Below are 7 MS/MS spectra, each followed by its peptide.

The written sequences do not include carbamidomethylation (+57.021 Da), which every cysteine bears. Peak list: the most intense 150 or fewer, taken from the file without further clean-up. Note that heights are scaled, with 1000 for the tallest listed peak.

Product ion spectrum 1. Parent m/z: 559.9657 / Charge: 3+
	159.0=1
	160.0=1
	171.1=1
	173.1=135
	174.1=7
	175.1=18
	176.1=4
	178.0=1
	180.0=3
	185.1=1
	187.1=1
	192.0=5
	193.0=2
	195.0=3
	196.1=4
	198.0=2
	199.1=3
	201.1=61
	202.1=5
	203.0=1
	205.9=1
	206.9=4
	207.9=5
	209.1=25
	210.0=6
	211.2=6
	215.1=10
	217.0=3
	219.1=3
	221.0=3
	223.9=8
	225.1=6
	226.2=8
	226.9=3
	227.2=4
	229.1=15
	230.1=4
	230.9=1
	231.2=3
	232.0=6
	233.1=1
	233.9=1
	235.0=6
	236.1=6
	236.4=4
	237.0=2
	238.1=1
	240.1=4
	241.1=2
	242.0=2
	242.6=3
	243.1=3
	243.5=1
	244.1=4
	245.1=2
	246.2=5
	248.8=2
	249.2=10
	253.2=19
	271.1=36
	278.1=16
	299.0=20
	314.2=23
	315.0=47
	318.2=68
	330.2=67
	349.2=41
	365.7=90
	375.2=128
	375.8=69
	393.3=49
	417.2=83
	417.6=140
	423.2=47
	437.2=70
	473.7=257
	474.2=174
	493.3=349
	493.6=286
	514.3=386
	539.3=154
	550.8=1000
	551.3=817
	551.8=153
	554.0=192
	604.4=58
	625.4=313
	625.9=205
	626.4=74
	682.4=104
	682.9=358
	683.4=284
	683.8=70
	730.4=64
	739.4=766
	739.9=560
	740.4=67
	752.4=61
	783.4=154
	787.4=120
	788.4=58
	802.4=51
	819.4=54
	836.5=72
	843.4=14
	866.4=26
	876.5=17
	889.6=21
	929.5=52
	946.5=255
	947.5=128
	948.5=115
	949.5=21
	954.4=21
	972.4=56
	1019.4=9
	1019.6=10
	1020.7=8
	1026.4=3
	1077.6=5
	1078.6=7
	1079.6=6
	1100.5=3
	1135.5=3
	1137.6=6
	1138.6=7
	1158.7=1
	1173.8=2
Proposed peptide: SILDHYAEHAPLRR
Posterior probability: 0.99
Explained intensity: 28%; Backbone bonds with an ion: 6 of 13; Stretches of unproven order: S1-I2, H5-E8, H9-A10, P11-R13
Labelled peaks:
* 173.1 = a2
* 201.1 = b2
* 271.1 = y4²⁺
* 375.2 = y6²⁺
* 417.6 = y10³⁺
* 493.3 = y12³⁺
* 554.0 = precursor-H2O³⁺
* 625.4 = y10²⁺
* 682.9 = y11²⁺
* 730.4 = y12-H2O²⁺
* 739.4 = y12²⁺
* 752.4 = b13²⁺
* 929.5 = b8

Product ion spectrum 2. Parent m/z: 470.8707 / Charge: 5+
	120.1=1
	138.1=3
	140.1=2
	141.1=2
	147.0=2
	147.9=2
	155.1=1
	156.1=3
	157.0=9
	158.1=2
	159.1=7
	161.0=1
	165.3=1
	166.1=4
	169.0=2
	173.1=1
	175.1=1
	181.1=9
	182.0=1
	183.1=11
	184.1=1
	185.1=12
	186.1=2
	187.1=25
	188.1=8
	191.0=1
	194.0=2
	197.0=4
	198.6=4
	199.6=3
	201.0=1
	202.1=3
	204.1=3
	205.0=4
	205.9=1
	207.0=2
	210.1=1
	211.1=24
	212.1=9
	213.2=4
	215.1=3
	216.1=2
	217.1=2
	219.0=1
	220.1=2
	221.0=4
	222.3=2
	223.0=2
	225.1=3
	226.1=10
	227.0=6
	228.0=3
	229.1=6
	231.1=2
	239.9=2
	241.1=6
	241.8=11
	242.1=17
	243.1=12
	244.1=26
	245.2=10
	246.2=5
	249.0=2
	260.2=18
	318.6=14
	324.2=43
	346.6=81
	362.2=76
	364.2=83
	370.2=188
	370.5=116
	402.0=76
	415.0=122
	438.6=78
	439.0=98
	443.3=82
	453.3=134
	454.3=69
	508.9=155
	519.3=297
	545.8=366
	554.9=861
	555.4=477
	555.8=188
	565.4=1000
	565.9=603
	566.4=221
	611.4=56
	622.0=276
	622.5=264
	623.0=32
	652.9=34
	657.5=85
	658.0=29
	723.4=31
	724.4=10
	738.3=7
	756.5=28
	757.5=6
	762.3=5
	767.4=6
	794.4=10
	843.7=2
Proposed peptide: ALHLKEPVGALIASVQPHEAAAK
Posterior probability: 0.90
Explained intensity: 56%; Backbone bonds with an ion: 6 of 22; Stretches of unproven order: A1-E6, P7-A10, S14-Q16, P17-K23
Labelled peaks:
* 346.6 = b6²⁺
* 362.2 = y7²⁺
* 370.2 = y11³⁺
* 415.0 = b12³⁺
* 439.0 = b13³⁺
* 508.9 = b10²⁺
* 519.3 = y10²⁺
* 545.8 = y11-H2O²⁺
* 554.9 = y11²⁺
* 565.4 = b11²⁺
* 611.4 = y12²⁺
* 622.0 = b12²⁺
* 657.5 = b13²⁺
* 723.4 = y7
* 724.4 = y7 M+1

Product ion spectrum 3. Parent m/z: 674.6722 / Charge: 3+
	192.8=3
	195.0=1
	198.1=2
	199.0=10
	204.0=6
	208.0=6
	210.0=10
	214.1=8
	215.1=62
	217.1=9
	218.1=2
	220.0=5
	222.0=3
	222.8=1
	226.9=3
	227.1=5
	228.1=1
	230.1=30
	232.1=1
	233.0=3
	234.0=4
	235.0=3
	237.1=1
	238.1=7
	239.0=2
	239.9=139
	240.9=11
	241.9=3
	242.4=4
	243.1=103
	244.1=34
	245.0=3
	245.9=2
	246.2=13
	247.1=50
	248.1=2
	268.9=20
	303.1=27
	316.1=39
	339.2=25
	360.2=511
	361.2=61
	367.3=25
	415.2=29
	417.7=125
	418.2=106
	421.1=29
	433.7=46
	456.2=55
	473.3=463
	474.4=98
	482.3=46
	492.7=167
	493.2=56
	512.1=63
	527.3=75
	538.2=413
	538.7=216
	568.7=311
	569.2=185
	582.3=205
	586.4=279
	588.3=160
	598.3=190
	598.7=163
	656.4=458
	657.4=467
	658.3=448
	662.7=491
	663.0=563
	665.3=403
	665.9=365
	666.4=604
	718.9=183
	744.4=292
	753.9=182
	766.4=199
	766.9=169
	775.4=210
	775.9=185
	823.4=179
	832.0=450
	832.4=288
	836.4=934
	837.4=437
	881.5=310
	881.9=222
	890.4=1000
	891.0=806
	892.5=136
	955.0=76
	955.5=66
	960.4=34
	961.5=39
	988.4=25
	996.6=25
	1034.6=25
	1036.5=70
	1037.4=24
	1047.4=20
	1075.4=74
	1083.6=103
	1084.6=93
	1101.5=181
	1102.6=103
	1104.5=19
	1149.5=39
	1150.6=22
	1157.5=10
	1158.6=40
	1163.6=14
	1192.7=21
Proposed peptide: LESWQYREADGTLLGQR
Posterior probability: 0.99
Explained intensity: 28%; Backbone bonds with an ion: 10 of 16; Stretches of unproven order: S3-W4, Q5-R7, E8-A9, G11-T12, Q16-R17
Labelled peaks:
* 215.1 = a2
* 243.1 = b2
* 303.1 = y2
* 360.2 = y3
* 361.2 = y3 M+1
* 456.2 = y4-NH3
* 473.3 = y4
* 474.4 = y4 M+1
* 482.3 = b7²⁺
* 582.3 = b9²⁺
* 586.4 = y5
* 718.9 = b12²⁺
* 744.4 = y7
* 753.9 = y13²⁺
* 766.4 = b13-H2O²⁺
* 775.4 = b13²⁺
* 832.0 = b14²⁺
* 890.4 = y15²⁺
* 955.0 = y16²⁺

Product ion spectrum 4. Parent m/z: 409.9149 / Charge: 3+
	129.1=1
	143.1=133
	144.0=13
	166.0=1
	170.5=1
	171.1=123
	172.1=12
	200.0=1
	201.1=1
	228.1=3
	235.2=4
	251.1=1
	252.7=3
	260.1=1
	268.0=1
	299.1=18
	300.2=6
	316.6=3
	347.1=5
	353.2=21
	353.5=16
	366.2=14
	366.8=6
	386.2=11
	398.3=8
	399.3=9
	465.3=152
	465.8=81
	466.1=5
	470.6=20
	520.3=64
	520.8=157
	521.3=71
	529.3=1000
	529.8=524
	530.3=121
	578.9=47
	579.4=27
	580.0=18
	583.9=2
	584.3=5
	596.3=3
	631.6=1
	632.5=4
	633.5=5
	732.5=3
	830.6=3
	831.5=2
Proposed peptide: AVQVVVEDLKK
Posterior probability: 0.90
Explained intensity: 56%; Backbone bonds with an ion: 3 of 10; Stretches of unproven order: V4-K11
Labelled peaks:
* 143.1 = a2
* 171.1 = b2
* 353.2 = y9³⁺
* 465.3 = y8²⁺
* 520.3 = y9-H2O²⁺
* 529.3 = y9²⁺
* 578.9 = y10²⁺

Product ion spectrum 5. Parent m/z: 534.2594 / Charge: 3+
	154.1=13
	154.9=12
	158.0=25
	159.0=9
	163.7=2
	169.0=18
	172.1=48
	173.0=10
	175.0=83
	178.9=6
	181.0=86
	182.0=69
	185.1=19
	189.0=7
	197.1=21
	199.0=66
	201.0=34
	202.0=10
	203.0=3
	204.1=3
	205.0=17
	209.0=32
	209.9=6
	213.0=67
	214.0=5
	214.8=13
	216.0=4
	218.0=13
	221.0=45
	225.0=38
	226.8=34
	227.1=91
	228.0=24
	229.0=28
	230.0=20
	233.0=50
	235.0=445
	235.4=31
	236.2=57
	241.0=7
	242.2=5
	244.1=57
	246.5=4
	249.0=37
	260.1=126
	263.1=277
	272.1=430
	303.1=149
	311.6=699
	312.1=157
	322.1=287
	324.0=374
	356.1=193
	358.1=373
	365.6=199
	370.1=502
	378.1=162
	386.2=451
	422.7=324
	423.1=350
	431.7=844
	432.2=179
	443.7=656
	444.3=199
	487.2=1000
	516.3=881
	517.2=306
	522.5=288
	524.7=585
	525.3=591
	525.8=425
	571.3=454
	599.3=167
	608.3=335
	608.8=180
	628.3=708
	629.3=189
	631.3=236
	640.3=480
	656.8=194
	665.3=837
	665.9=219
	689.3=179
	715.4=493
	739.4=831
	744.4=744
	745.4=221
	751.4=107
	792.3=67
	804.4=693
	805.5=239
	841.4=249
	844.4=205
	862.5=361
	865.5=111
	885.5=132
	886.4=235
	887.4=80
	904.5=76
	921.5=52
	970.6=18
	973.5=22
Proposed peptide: SHGNLMVFSGNANPR
Posterior probability: 0.99
Explained intensity: 48%; Backbone bonds with an ion: 9 of 14; Stretches of unproven order: S1-H2, G3-M6, N11-A12
Labelled peaks:
* 158.0 = y1-NH3
* 175.0 = y1
* 197.1 = a2
* 225.0 = b2
* 272.1 = y2
* 358.1 = y7²⁺
* 370.1 = b7²⁺
* 378.1 = b4-H2O
* 386.2 = y3
* 431.7 = y8²⁺
* 443.7 = b8²⁺
* 487.2 = b9²⁺
* 571.3 = y5
* 599.3 = b12-H2O²⁺
* 608.3 = b12²⁺
* 628.3 = y6
* 629.3 = y6 M+1
* 640.3 = b6
* 656.8 = b13-NH3²⁺ or b13-H2O²⁺
* 665.3 = b13²⁺
* 689.3 = y13²⁺
* 715.4 = y7
* 739.4 = b7
* 844.4 = y8-H2O
* 862.5 = y8
* 886.4 = b8
* 887.4 = b8 M+1
* 973.5 = b9

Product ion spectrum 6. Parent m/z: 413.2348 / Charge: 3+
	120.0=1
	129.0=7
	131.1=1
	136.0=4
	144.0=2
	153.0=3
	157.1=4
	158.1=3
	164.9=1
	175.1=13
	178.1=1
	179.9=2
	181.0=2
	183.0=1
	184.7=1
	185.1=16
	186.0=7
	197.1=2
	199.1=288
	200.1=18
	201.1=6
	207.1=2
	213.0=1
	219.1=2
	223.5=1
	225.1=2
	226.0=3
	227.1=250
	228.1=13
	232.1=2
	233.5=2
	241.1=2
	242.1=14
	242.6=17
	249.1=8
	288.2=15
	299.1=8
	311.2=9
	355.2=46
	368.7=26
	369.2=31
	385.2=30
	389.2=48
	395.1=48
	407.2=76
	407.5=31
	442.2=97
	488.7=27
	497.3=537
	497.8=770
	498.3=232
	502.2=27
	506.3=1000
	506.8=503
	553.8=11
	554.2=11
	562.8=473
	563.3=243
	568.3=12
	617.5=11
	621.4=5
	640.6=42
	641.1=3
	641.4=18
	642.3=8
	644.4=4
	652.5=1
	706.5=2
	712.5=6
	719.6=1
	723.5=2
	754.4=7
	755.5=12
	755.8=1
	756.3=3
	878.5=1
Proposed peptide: ILQEHDLTLR
Posterior probability: 0.99
Explained intensity: 55%; Backbone bonds with an ion: 5 of 9; Stretches of unproven order: E4-D6, T8-R10
Labelled peaks:
* 199.1 = a2
* 227.1 = b2
* 355.2 = b3
* 389.2 = y3
* 407.2 = precursor-H2O³⁺
* 442.2 = y7²⁺
* 497.3 = y8-H2O²⁺
* 502.2 = y4
* 506.3 = y8²⁺
* 562.8 = y9²⁺

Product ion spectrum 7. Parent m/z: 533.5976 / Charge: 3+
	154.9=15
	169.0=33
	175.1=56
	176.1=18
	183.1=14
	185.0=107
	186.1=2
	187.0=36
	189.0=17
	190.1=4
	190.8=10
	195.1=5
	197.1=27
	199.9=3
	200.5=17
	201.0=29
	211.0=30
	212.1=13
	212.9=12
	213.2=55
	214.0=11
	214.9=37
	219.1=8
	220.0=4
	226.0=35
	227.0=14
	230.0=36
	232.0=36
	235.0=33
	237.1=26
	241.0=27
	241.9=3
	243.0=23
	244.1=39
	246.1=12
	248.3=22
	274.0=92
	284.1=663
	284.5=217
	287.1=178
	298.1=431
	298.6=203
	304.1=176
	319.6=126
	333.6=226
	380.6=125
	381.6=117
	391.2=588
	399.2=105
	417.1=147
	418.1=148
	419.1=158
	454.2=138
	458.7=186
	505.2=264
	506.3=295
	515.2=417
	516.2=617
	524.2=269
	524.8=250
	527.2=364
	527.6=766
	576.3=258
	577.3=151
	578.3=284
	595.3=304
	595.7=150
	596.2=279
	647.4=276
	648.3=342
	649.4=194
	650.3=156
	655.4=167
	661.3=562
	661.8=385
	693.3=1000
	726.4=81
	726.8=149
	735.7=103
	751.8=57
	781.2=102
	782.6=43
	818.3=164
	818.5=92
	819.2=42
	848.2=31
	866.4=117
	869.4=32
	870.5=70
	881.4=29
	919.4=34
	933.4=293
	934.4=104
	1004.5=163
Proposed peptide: FRPGHADYTYLMK
Posterior probability: 0.99
Explained intensity: 35%; Backbone bonds with an ion: 9 of 12; Stretches of unproven order: G4-H5, T9-Y10, M12-K13
Labelled peaks:
* 201.0 = b3²⁺
* 287.1 = b2-NH3
* 298.1 = b5²⁺
* 304.1 = b2
* 333.6 = b6²⁺
* 391.2 = y3
* 527.6 = precursor-H2O³⁺
* 578.3 = b5-NH3
* 595.3 = b5
* 648.3 = y11²⁺
* 655.4 = y5
* 661.3 = b11²⁺
* 726.4 = y12²⁺
* 781.2 = b7
* 818.3 = y6
* 933.4 = y7
* 934.4 = y7 M+1
* 1004.5 = y8

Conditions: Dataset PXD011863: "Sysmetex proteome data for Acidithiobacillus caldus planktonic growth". Biological source: Acidithiobacillus caldus. Cells pelleted, proteins acetone-precipitated, urea/thiourea dissolved, reduced, alkylated, digested with LysC and trypsin, STAGE-tip cleanup; nanoUPLC HSS T3 C18, 180 min gradient, LTQ Orbitrap Elite positive mode, CID ion-trap MS/MS. The digestion used trypsin. Instrument used: LTQ Orbitrap Elite. MS2 resolution: low (0.5 m/z tolerance).